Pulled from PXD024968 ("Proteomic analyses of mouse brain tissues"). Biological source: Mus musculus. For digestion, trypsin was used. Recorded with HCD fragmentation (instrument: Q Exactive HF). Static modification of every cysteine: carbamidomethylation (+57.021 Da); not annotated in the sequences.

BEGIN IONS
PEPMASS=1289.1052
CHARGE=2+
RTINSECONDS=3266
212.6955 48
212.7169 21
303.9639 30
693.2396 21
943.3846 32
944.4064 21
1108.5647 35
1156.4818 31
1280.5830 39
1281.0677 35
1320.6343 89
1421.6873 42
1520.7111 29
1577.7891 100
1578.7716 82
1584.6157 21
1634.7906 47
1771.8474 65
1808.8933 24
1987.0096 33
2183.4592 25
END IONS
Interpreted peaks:
1108.5647 y10
1320.6343 y12 +PD
1421.6873 y13 +T
1634.7906 y15 +NV
1771.8474 y16 +H
693.2396 b5
943.3846 b7 +IH
1156.4818 b9 +NV
1280.5830 parent-NH3++
Putative IDs:
1. CHYMTIHNVTPDDEGVYSVIAR (0.90)
Modified residues: only the fixed ones
Calculated monoisotopic mass: 2576.1788 Da
Error: +6.6 ppm
Matched intensity: 46%
Taxon: Mus musculus
Observed mass: 2576.196 Da